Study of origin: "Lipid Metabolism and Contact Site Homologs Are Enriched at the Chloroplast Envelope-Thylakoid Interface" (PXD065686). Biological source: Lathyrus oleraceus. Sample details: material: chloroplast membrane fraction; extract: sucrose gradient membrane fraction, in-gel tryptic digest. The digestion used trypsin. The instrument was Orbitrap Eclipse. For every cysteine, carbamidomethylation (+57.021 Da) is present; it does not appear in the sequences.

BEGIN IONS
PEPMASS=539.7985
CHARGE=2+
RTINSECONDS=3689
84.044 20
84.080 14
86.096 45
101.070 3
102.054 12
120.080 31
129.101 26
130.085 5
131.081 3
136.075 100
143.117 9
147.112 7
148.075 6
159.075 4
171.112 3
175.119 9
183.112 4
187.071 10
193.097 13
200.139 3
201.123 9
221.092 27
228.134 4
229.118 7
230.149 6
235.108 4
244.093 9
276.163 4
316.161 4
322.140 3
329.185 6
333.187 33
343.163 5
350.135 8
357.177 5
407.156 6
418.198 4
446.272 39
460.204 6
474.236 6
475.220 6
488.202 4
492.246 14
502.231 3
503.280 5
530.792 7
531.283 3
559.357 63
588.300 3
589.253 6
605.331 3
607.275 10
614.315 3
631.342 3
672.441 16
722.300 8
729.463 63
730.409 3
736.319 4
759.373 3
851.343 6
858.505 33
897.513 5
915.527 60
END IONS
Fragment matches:
  175.119 y1 +R
  276.163 y2 +T
  333.187 y3 +G
  446.272 y4 +L
  559.357 y5 +L
  672.441 y6 +L
  729.463 y7 +G
  858.505 y8 +E
  915.527 y9 +G
  221.092 b2 +YG
  350.135 b3 +E
  407.156 b4 +G
  316.161 y3-NH3
  897.513 y9-H2O
  502.231 b5-H2O
  193.097 a2
  322.140 a3
  530.792 precursor-H2O++
  531.283 precursor-NH3++
  131.081 internal GT-CO
  143.117 internal GL-CO
  159.075 internal GT
  171.112 internal GL
  244.093 internal GEG
  84.044 immonium E-H2O
  86.096 immonium L/I
  102.054 immonium E
  136.075 immonium Y
Match: YGEGLLLGTR
Probability correct: 99%
PTMs: none; Formula: C48H79N13O15; Monoisotopic mass: 1077.5819 Da; Cleavages seen: 9 of 9; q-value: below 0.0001; Source protein: Long chain acyl-CoA synthetase 9 (KIW84_061175, A0A9D5A3T3); Protein positions: 70-79; Taxon: Pisum sativum; Precursor neutral mass: 1077.582 Da; Stretches of unproven order: none
Probably mixed in: EGAVTGGPAFVQAVGEK, charge 3, m/z 539.61; its peaks: y1 147.112, b2 187.071, b4 357.177, y5 503.280, y6 631.342, y7 730.409